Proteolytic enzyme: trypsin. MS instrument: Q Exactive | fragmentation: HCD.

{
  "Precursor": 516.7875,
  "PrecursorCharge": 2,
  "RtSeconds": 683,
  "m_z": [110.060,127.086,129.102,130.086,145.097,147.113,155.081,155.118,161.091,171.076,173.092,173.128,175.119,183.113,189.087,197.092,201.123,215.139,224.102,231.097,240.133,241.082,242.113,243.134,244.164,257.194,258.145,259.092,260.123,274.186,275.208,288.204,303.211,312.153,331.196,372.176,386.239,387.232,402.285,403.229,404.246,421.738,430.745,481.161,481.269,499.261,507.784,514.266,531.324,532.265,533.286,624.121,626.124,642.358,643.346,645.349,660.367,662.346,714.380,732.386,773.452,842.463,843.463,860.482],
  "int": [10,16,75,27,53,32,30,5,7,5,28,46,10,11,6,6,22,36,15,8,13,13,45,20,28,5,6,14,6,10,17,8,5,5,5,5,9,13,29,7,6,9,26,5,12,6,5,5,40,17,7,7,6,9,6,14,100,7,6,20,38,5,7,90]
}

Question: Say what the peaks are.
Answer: 147.11 (y1 +K) | 303.21 (y2 +R) | 402.29 (y3 +V) | 531.32 (y4 +E) | 660.37 (y5 +E) | 773.45 (y6 +L) | 387.23 (y6^2+) | 860.48 (y7 +S) | 430.75 (y7^2+) | 481.27 (y8^2+ +T) | 173.09 (b2 +AT) | 260.12 (b3 +S) | 129.10 (y1-H2O) | 130.09 (y1-NH3) | 642.36 (y5-H2O) | 643.35 (y5-NH3) | 843.46 (y7-NH3) | 421.74 (y7-H2O^2+) | 155.08 (b2-H2O) | 242.11 (b3-H2O) | 145.10 (a2) | 507.78 (precursor-H2O^2+) | 161.09 (TS-CO internal) | 171.08 (TS-H2O internal) | 173.13 (SL-CO internal) | 183.11 (SL-H2O internal) | 189.09 (TS internal) | 201.12 (SL internal) | 215.14 (LE-CO internal) | 231.10 (EE-CO internal) | 241.08 (EE-H2O internal) | 243.13 (LE internal) | 259.09 (EE internal) | 372.18 (LEE internal)

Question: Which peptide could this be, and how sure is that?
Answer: ATSLEEVRK
Probability correct: 0.99

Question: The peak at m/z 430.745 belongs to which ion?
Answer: At m/z 430.745: y7^2+, corresponding to the last 7 residues (SLEEVRK), charge 2+.